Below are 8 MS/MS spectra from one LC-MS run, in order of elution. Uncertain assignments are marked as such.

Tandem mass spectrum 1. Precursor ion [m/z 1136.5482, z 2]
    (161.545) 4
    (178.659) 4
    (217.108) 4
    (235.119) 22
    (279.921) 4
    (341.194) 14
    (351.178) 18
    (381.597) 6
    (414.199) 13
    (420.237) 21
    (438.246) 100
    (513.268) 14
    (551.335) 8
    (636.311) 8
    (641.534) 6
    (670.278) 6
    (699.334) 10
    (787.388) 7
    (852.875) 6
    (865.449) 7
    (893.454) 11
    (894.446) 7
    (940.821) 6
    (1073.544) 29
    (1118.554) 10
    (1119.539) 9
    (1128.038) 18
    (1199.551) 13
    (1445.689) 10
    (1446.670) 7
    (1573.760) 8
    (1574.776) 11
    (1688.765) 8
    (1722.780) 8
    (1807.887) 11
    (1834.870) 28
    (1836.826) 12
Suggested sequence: VAENVADKNEEPSSNHIPHGK
ID confidence: good
Other contenders: none
PTMs: none; Molecular formula: C95H150N30O35; Calculated monoisotopic mass: 2271.0880 Da; Order not fixed by the main ion series: V1-N4, N9-E11, P12-H16, H19-K21
Peak identities: 235.119 int. PH | 341.194 y3+ | 414.199 b4+ | 420.237 y4-H2O+ | 438.246 y4+ | 513.268 b5+ | 551.335 y5+ | 636.311 int. PSSNHI | 699.334 b7+ | 787.388 y14++ | 852.875 b16-NH3++ | 1073.544 y10+ | 1128.038 prec-NH3++ | 1199.551 b11+ | 1445.689 y13+ | 1573.760 y14+ | 1574.776 y14+ M+1 | 1688.765 y15+ | 1834.870 b17+

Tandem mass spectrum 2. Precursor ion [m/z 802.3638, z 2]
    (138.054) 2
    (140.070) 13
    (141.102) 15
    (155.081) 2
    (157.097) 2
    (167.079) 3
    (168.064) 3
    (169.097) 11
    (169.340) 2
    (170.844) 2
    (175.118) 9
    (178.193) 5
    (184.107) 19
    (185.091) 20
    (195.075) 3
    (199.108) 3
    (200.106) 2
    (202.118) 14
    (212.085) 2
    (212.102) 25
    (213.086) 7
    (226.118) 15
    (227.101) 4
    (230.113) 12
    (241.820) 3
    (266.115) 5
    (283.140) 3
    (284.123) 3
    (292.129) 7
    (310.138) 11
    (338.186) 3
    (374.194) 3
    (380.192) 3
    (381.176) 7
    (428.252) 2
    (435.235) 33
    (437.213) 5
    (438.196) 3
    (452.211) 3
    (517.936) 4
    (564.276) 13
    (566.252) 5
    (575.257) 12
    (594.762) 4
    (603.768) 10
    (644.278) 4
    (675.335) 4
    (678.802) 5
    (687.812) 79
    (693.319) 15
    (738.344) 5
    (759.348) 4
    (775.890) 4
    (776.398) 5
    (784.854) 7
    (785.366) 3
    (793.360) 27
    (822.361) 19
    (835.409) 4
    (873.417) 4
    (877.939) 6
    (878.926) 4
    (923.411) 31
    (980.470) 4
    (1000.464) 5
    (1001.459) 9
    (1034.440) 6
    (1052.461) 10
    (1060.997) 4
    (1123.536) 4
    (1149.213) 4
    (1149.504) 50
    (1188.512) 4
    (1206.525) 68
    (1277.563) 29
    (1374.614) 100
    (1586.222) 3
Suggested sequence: QTPAGPETEEEPYR
ID confidence: firm
Other contenders: none
PTMs: none; Molecular formula: C68H102N18O27; Calculated monoisotopic mass: 1602.7162 Da; Order not fixed by the main ion series: Q1-T2
Peak identities: 141.102 int. PA-CO | 155.081 int. GP | 169.097 int. PA | 175.118 y1+ | 199.108 int. TP | 202.118 a2+ | 212.102 b2-H2O+ | 213.086 b2-NH3+ | 226.118 int. PAG | 227.101 int. PE | 230.113 b2+ | 266.115 int. GPE-H2O | 284.123 int. GPE | 310.138 b3-NH3+ | 338.186 y2+ | 380.192 b4-H2O+ | 381.176 b4-NH3+ | 435.235 y3+ | 437.213 b5-H2O+ | 438.196 b5-NH3+ | 452.211 int. PAGPE | 564.276 y4+ | 566.252 y9-H2O++ | 575.257 y9++ | 594.762 y10-H2O++ | 603.768 y10++ | 678.802 y12-H2O++ | 687.812 y12++ | 693.319 y5+ | 793.360 prec-H2O++ | 822.361 y6+ | 923.411 y7+ | 1034.440 y8-H2O+ | 1052.461 y8+ | 1149.504 y9+ | 1188.512 y10-H2O+ | 1206.525 y10+ | 1277.563 y11+ | 1374.614 y12+

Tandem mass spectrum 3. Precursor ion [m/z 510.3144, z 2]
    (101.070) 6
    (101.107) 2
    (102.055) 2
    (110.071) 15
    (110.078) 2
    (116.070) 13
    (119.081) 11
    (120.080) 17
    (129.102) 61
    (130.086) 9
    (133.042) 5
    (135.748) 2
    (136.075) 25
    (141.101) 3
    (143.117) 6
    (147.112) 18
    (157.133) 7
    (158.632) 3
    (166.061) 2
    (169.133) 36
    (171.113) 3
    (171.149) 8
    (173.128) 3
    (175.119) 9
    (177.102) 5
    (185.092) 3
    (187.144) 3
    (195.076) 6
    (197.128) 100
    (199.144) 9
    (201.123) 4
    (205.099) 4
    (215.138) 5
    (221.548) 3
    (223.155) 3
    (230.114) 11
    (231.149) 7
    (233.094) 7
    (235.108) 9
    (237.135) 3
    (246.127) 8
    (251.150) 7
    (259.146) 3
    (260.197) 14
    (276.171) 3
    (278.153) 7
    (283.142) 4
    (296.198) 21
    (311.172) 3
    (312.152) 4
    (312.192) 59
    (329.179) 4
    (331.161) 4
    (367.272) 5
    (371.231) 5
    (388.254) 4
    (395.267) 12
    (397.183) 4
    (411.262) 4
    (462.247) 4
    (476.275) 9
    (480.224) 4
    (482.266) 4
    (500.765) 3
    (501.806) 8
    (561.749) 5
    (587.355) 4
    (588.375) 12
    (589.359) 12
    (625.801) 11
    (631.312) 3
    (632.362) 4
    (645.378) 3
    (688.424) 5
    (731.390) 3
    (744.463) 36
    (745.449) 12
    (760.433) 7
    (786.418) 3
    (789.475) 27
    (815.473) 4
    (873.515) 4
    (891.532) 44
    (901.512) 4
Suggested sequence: KFGVSIQLK
ID confidence: firm
Other contenders: none
PTMs: none; Molecular formula: C48H82N12O12; Calculated monoisotopic mass: 1018.6175 Da; Order not fixed by the main ion series: G3-V4, S5-I6
Peak identities: 101.070 immonium Q | 101.107 a1+ | 120.080 immonium F | 129.102 y1-H2O+ | 130.086 y1-NH3+ | 147.112 y1+ | 259.146 b2-NH3+ | 260.197 y2+ | 276.171 b2+ | 311.172 int. SIQ-H2O | 329.179 int. SIQ | 371.231 y3-NH3+ | 388.254 y3+ | 501.806 prec-NH3++ | 588.375 y5+ | 744.463 y7+ | 760.433 b7+ | 873.515 b8+ | 891.532 y8+

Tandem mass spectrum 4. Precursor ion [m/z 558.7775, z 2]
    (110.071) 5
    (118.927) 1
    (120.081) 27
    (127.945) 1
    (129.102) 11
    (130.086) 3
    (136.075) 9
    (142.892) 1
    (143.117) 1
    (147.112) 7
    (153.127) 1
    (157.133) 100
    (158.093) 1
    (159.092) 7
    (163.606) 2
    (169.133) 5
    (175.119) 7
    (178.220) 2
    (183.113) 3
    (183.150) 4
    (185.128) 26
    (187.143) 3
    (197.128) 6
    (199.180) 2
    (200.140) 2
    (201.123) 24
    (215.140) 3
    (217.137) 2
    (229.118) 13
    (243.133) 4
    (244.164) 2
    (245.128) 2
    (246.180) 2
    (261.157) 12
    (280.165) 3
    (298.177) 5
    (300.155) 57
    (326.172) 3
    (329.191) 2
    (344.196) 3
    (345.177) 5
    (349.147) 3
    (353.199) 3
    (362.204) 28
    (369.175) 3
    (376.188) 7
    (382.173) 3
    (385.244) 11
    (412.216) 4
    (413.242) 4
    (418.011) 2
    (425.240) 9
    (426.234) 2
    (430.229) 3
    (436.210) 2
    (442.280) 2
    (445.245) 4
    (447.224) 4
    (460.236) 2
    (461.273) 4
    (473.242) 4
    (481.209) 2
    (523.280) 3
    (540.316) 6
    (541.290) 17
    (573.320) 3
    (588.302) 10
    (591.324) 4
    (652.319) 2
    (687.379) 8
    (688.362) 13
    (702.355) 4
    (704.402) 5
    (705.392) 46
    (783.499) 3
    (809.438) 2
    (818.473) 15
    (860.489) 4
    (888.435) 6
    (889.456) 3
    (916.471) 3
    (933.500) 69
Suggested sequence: EVWEMLGPR
ID confidence: good
Other contenders: none
PTMs: none; Molecular formula: C50H77N13O14S; Calculated monoisotopic mass: 1115.5434 Da; Order not fixed by the main ion series: E1-V2, G7-P8
Peak identities: 158.093 y1-NH3+ | 159.092 immonium W | 175.119 y1+ | 201.123 a2+ | 229.118 b2+ | 329.191 y3+ | 436.210 y7-NH3++ | 442.280 y4+ | 573.320 y5+ | 702.355 y6+ | 888.435 y7+

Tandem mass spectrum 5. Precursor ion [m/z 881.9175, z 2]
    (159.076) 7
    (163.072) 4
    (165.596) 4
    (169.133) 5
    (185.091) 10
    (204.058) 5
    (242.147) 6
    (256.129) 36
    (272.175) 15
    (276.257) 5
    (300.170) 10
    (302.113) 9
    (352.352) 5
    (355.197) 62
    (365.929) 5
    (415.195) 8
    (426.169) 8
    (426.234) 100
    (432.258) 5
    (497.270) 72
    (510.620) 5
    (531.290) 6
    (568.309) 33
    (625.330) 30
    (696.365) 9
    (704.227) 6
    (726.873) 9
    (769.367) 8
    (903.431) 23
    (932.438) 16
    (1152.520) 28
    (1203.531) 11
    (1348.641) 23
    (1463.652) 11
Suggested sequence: LWDPVGYYYSDGSLK
ID confidence: good
Other contenders: none
PTMs: none; Molecular formula: C84H115N17O25; Calculated monoisotopic mass: 1761.8250 Da; Order not fixed by the main ion series: L1-W2, P4-V5, G6-Y7, Y9-K15
Peak identities: 272.175 a2+ | 300.170 b2+ | 415.195 b3+ | 769.367 y7+ | 932.438 y8+ | 1152.520 y10+ | 1348.641 y12+ | 1463.652 y13+

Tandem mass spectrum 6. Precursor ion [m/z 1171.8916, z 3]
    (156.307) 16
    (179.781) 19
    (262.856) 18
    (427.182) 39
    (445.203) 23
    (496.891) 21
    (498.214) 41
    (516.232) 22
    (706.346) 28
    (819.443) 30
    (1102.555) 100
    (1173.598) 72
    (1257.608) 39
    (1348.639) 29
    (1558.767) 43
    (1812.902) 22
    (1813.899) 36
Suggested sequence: DDLTAVQGTTPYTHSNPGTPINMPWLGSTQTGR
ID confidence: tentative
Other contenders: none
Peak identities: 427.182 b4-H2O+ | 498.214 b5-H2O+ | 516.232 b5+ | 706.346 y7+ | 819.443 y8+ | 1102.555 y10+ | 1348.639 y25-H2O++ | 1812.902 y17+ | 1813.899 y17+ M+1

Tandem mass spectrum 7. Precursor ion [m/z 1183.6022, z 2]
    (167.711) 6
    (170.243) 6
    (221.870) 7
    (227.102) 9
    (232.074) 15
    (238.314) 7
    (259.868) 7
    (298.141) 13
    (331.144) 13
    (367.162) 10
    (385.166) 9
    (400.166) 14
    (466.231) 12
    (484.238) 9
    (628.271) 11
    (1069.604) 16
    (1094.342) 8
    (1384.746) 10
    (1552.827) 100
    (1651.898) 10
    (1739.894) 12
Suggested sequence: C(+57.02)AVPEASVPASVEPVEQLGSALR
ID confidence: good
Other contenders: none
PTMs: carbamidomethylation on C1; Molecular formula: C101H168N28O35S; Calculated monoisotopic mass: 2365.1948 Da; Order not fixed by the main ion series: C1-A2, P4-A6, P9-A10, S11-E13, P14-R23
Peak identities: 227.102 int. PE | 232.074 b2+ | 298.141 int. PEA | 331.144 b3+ | 484.238 int. PEASV | 628.271 b6+ | 1069.604 y10+ | 1384.746 y13+ | 1552.827 y15+ | 1651.898 y16+

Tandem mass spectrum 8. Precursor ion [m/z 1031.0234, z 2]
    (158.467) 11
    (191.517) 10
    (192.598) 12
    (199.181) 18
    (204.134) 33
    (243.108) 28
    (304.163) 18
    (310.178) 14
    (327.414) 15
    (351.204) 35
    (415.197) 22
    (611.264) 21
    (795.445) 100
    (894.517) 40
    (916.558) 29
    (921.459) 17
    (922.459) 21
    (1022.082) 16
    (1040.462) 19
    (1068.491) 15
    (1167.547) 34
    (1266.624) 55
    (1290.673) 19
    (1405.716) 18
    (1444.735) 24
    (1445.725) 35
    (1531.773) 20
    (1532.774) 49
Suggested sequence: ILSENVDC(+57.02)HVVPFSLFGK
ID confidence: good
Other contenders: none
PTMs: carbamidomethylation on C8; Molecular formula: C94H145N23O27S; Calculated monoisotopic mass: 2060.0401 Da; Order not fixed by the main ion series: I1-V6, C8-H9, P12-L15, G17-K18
Peak identities: 199.181 a2+ | 204.134 y2+ | 351.204 y3+ | 795.445 y7+ | 894.517 y8+ | 1068.491 b9+ | 1167.547 b10+ | 1266.624 b11+ | 1290.673 y11+ | 1405.716 y12+
Probably mixed in: ATNQISPAQVQGYFMLYK [z=2] - 310.178 y2+ | 415.197 b4+ | 921.459 y7+ | 1444.735 y12+ | 1531.773 y13+

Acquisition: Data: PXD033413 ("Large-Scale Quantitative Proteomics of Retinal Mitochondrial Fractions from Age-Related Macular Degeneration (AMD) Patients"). The sample under study is from Homo sapiens. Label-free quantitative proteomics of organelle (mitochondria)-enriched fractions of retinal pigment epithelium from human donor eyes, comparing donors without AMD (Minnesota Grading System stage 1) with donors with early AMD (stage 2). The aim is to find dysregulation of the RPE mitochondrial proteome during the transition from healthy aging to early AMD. Experimental condition: material: retinal pigment epithelium, organelle-enriched fraction; clinical group: early AMD (Minnesota Grading System stage 2). The peptides come from proteins digested with trypsin. The peptides were measured on Orbitrap Fusion Lumos.